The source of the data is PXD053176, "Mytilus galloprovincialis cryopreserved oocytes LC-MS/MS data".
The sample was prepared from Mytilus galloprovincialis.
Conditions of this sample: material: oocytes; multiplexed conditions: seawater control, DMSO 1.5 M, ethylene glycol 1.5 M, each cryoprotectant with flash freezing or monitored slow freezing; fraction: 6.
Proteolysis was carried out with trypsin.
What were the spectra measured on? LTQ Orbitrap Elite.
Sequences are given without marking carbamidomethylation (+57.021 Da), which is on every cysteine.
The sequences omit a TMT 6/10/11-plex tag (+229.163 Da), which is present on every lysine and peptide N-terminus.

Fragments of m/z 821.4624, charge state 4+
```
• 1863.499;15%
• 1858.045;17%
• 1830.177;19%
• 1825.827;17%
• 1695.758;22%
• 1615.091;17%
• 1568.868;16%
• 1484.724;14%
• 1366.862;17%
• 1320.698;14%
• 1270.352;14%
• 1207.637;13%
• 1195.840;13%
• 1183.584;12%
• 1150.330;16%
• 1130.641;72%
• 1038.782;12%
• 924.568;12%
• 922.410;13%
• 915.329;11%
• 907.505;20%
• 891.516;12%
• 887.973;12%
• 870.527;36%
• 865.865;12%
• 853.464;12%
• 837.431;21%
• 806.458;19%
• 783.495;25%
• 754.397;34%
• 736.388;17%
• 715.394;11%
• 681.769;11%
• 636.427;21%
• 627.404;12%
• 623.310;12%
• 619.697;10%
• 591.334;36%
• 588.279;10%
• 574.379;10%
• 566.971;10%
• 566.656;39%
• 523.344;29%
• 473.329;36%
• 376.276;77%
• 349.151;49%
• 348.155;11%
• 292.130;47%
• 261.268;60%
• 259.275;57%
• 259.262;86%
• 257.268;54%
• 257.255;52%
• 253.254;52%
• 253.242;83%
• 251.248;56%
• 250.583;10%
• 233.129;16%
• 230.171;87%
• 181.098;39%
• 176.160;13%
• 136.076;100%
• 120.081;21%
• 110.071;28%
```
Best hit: DFVYVSQDPKDQLLLGPTYATPK
Conf.: 0.90
PTMs: only the fixed ones; Calculated mass: 3281.8156 Da; Mass error: +1.5 ppm; Bonds covered: 7 of 22; Taxon: Mytilus galloprovincialis; Precursor neutral mass: 3281.820 Da; Stretches of unproven order: D1-V3, S6-D8, P9-A20
Assignments: imm F at 120.081; imm Y at 136.076; cleaved tag at 230.171; y1 at 376.276; y2 at 473.329; y3 at 574.379; b3 at 591.334; y4-18 at 627.404; b4-18 at 736.388; b4 at 754.397; b5 at 853.464; y6-18 at 891.516; internal PKDQLL at 924.568; b8 at 1183.584